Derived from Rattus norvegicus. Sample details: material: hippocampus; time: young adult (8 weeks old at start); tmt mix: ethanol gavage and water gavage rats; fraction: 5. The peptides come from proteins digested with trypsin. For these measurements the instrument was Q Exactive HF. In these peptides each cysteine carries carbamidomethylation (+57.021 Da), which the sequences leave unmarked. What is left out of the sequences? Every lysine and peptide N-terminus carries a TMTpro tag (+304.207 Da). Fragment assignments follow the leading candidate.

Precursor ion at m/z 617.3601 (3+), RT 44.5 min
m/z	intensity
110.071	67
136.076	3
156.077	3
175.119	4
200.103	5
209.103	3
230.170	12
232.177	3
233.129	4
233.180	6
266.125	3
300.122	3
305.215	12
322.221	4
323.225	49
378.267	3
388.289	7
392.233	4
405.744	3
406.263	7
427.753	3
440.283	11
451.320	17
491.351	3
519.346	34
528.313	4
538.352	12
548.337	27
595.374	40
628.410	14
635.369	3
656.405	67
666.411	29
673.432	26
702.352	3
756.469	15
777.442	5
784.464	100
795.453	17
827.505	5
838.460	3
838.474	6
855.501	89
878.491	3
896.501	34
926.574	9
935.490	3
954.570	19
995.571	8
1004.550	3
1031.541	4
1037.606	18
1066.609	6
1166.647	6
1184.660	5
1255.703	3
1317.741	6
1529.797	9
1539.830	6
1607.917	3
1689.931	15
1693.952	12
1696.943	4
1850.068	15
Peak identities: 110.071 H immonium; 200.103 QA internal; 266.125 HQ internal; 305.215 cleaved tag; 378.267 a1; 406.263 b1; 451.320 y1; 491.351 a2; 519.346 b2; 528.313 b7 2+; 538.352 y2; 595.374 y3; 628.410 a3; 656.405 b3; 666.411 y4; 756.469 a4; 777.442 y5-H2O; 784.464 b4; 795.453 y5; 827.505 a5; 838.474 b5-NH3; 855.501 b5; 878.491 y6-H2O; 896.501 y6; 926.574 a6; 954.570 b6; 995.571 y7; 1037.606 b7-H2O; 1066.609 y8; 1166.647 b8-H2O; 1184.660 b8; 1255.703 b9; 1850.068 prec
Candidates:
1. TLHQAVTEAGSK	99%
Molecular formula: C68[13C]14H138N18[15N]4O25
Monoisotopic mass: 1849.0555 Da
Share of listed intensity explained: 73%
Cleavages seen: 11 of 11
Protein: Coiled-coil domain containing 88C (Ccdc88c, A0A8I5ZTX2)
Protein's organism: Rattus norvegicus